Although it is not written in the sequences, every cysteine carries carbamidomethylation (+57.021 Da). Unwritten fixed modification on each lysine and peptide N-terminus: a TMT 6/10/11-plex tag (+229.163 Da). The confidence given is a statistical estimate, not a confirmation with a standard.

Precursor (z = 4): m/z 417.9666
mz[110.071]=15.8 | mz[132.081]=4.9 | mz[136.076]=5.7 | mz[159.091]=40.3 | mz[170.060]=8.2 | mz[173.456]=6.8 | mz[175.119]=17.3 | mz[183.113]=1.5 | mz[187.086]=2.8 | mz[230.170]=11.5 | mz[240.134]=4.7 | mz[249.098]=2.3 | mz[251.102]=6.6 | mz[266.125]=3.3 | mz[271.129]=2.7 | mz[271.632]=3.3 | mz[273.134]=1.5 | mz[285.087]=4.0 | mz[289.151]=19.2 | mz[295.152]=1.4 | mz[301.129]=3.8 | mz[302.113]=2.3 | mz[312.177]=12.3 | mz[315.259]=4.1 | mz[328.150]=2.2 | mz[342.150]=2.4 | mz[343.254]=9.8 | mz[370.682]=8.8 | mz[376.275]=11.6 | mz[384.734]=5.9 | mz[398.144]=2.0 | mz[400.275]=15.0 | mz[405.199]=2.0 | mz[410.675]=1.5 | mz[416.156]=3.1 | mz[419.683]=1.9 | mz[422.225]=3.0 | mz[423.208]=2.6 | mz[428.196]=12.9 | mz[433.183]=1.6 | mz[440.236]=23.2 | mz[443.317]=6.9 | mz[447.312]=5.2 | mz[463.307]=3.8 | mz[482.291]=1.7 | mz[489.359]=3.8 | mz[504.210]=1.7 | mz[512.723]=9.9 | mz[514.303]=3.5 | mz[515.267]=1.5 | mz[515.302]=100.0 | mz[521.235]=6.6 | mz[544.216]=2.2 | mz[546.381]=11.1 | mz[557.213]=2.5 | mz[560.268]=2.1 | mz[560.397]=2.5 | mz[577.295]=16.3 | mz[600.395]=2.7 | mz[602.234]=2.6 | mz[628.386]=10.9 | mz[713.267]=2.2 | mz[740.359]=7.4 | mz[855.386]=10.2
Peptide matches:
1) LGDLWDYHQHR - 99%
Modifications: only the fixed ones
Error: +0.1 ppm
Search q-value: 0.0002
Organism: Homo sapiens
Measured neutral mass: 1667.837 Da
Assignments:
175.119  y1+
312.177  y2+
440.236  y3+
577.295  y4+
289.151  y4++
740.359  y5+
370.682  y5++
855.386  y6+
428.196  y6++
521.235  y7++
343.254  b1+
400.275  b2+
515.302  b3+
628.386  b4+
295.152  y2-NH3+
422.225  y3-H2O+
423.208  y3-NH3+
560.268  y4-NH3+
419.683  y6-NH3++
512.723  y7-NH3++
315.259  a1+
600.395  a4+
266.125  int HQ
273.134  int YH-CO
301.129  int YH
302.113  int WD
416.156  int DYH
544.216  int DYHQ
602.234  int WDYH
110.071  H immonium
136.076  Y immonium
159.091  W immonium
230.170  intact tag

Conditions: The biological material was derived from Homo sapiens. Recorded for this sample: material: sperm from semen; clinical group: normal. enzyme=trypsin. Peptides were fragmented with HCD and the spectra were recorded on Orbitrap Fusion.